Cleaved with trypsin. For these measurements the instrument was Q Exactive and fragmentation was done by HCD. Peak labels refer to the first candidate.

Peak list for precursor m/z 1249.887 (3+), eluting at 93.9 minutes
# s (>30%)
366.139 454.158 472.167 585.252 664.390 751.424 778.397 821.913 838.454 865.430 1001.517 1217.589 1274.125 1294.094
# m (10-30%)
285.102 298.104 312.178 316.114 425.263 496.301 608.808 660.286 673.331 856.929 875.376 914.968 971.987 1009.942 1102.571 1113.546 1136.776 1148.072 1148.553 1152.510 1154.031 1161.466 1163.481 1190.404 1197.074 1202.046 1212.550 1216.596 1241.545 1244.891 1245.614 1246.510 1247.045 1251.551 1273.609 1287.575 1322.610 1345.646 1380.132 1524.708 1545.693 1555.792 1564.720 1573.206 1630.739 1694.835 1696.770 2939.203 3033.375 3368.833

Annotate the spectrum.
  312.18 y2
  425.26 y3
  496.30 y4
  664.39 y6
  751.42 y7
  838.45 y8
  1001.52 y9
  1102.57 y10
  1216.60 y11
  608.81 y11(2+)
  1345.65 y12
  673.33 y12(2+)
  1555.79 y14
  778.40 y14(2+)
  821.91 y15(2+)
  865.43 y16(2+)
  914.97 y17(2+)
  971.99 y18(2+)
  1113.55 y21(2+)
  1294.09 y24(2+)
  1322.61 y25(2+)
  1380.13 y26(2+)
  1573.21 y30(2+)
  316.11 b3
  660.29 b7
  875.38 b9
  1161.47 b12
  1273.61 y25-H3PO4(2+)
  298.10 b3-H2O
  472.17 b5-H2O
  585.25 b6-H2O

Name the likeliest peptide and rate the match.
[Acetyl]-ASDSSLGNTNDGPPS[Phospho]PGENVSSPIENTYSSPAALHR - firm, 99%

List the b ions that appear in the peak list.
b3, b7, b9 and b12.

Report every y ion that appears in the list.
y2, y3, y4, y6, y7, y8, y9, y10, y11, y12, y14, y15, y16, y17, y18, y21, y24, y25, y26 and y30.

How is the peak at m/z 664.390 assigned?
The ion y6 gives the peak at m/z 664.390; it corresponds to the last 6 residues (PAALHR), charge 1+.